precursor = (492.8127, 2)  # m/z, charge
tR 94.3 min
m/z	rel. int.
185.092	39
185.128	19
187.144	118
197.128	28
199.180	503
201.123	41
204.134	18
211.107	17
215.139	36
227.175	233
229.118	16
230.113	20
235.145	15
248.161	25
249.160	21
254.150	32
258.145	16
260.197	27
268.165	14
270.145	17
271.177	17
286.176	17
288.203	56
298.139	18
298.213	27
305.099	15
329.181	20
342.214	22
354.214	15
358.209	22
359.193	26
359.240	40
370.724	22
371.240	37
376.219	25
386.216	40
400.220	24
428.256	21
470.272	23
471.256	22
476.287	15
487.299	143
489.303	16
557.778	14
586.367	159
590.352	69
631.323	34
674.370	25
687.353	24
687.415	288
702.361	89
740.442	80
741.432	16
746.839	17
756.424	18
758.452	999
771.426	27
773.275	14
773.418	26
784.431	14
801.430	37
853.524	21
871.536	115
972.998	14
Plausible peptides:
- LLATVQAIR [99%]
Modifications: none; Chemical formula: C44H81N13O12; Calculated mass: 983.6128 Da; Mass error: -1.9 ppm; Intensity explained: 72%; Bonds covered: 7 of 8; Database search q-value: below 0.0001; Source protein: DNA translocase FtsK (ftsK, Q8KBK0); Taxon: Chlorobaculum tepidum; Neutral mass: 983.611 Da
Explained peaks: 288.203 y2+ | 359.240 y3+ | 487.299 y4+ | 586.367 y5+ | 687.415 y6+ | 758.452 y7+ | 871.536 y8+ | 227.175 b2+ | 298.213 b3+ | 271.177 y2-NH3+ | 342.214 y3-NH3+ | 470.272 y4-NH3+ | 740.442 y7-H2O+ | 741.432 y7-NH3+ | 370.724 y7-H2O++ | 853.524 y8-H2O+ | 199.180 a2+ | 185.128 internal-LA | 201.123 internal-TV | 268.165 internal-LAT-H2O | 286.176 internal-LAT | 329.181 internal-TVQ | 400.220 internal-ATVQ

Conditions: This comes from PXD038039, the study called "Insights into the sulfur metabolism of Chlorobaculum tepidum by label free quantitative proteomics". The sample derives from Chlorobaculum tepidum TLS. Sample details: material: whole cell lysate; time: 20 hours post incubation. The proteins were cleaved with trypsin. Peptides were fragmented with HCD.